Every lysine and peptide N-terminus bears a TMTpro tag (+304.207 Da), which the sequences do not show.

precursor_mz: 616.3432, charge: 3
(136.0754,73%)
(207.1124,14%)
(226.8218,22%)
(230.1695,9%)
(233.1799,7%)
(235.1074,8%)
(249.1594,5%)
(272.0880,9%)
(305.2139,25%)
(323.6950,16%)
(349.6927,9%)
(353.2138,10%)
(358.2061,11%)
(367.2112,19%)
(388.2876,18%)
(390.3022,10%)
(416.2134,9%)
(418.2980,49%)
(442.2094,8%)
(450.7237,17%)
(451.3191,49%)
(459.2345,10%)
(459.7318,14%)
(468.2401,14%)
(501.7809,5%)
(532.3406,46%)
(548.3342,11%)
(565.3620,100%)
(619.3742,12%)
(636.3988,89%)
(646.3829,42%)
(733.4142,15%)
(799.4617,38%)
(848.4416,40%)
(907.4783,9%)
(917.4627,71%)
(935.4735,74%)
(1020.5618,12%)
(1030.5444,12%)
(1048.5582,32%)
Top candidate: INNSDSLYANK (near certain)
Chemical formula: C68[13C]14H133N17[15N]4O26
Precursor error: -0.2 ppm
Share of listed intensity explained: 80%
Bond coverage: 10 of 10
Neutral mass: 1846.008 Da
Order not shown by the fragments: none
Fragment matches:
mz,ion
136.0754,immonium Y
207.1124,internal YA-CO
235.1074,internal YA
305.2139,tag ion
390.3022,a1
418.2980,b1
451.3191,y1
532.3406,b2
548.3342,y2-NH3
565.3620,y2
619.3742,y3-NH3
636.3988,y3
646.3829,b3
733.4142,b4
799.4617,y4
848.4416,b5
907.4783,a6
917.4627,b6-H2O
935.4735,b6
1020.5618,a7
1030.5444,b7-H2O
1048.5582,b7

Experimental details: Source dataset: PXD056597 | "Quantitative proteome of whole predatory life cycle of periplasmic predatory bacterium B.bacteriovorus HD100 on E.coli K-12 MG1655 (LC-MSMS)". Organism of origin: Bdellovibrio bacteriovorus HD100. Experimental condition: strain: HD100 and K-12 MG1655; material: cell pellet; genotype: wild type; medium: Ca/HEPES buffer. The protease here was trypsin. The measurements were made on Orbitrap Fusion Lumos.